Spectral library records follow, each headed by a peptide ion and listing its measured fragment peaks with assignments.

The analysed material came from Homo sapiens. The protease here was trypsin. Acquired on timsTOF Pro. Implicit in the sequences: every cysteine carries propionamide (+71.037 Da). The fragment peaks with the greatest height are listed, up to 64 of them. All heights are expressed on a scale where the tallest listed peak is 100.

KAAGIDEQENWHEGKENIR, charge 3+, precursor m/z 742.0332
323.183	18	?
341.225	19	?
441.285	34	b5
448.587	19	?
482.759	17	y8-H2O++
491.759	51	y8++
510.032	21	?
514.539	23	?
517.682	20	?
528.767	18	?
530.644	16	?
531.277	41	?
532.565	17	?
556.312	27	b6
558.075	19	?
585.303	26	?
594.576	22	?
610.570	21	?
621.098	16	?
622.552	20	?
623.627	26	?
633.812	17	?
656.590	16	?
659.343	22	?
662.249	18	?
667.002	17	?
668.607	16	?
675.655	37	y17+++
676.322	34	?
684.256	23	?
686.342	18	?
686.604	26	?
690.318	50	b12++
705.245	18	?
709.895	31	?
714.249	24	?
716.410	53	y6
718.421	36	?
722.341	28	?
730.349	23	?
733.840	20	?
734.739	18	?
736.356	100	p-NH3+++
736.372	21	?
737.028	48	?
747.340	16	?
755.339	32	?
835.895	25	?
838.383	16	b15-H2O++
845.448	94	y7
863.395	20	?
892.901	38	?
973.434	16	?
977.462	37	y16++
982.517	37	y8
983.504	51	?
1012.479	16	?
1012.967	66	y17++
1028.477	23	?
1034.493	28	?
1048.495	94	y18++
1053.489	21	?
1056.489	21	b10
1168.583	28	y9
Probability: 0.99

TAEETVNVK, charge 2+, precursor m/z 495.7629
259.099	5	?
286.151	3	?
313.184	4	?
315.165	3	internal TVN
323.138	5	?
323.700	4	?
342.129	4	?
343.197	3	y3-NH3
357.217	3	?
360.226	25	y3
395.198	6	?
399.207	3	?
426.201	4	?
436.232	4	y8-H2O++
441.198	5	?
441.803	41	?
442.243	3	?
445.284	4	?
459.210	7	internal EETV
459.296	8	y4
460.185	3	?
463.727	3	?
465.245	4	?
472.693	3	?
473.910	3	?
486.244	6	?
500.735	3	?
526.269	4	?
542.330	4	y5-H2O
543.280	8	?
548.262	6	?
557.235	4	?
560.342	43	y5
561.299	9	?
573.254	8	?
583.323	5	?
597.285	3	?
610.809	3	?
619.305	10	?
627.319	3	?
629.346	4	?
634.322	10	?
635.828	3	?
645.344	3	?
654.309	4	?
671.372	10	y6-H2O
672.357	5	y6-NH3
678.346	3	?
689.385	67	y6
704.315	5	?
732.372	3	?
732.387	8	?
733.384	11	?
743.371	3	?
748.379	7	?
753.439	3	?
754.330	4	?
782.405	7	?
800.414	20	y7-H2O
802.425	3	?
818.425	100	y7
847.383	3	?
871.444	6	y8-H2O
889.459	25	y8
Probability: 0.99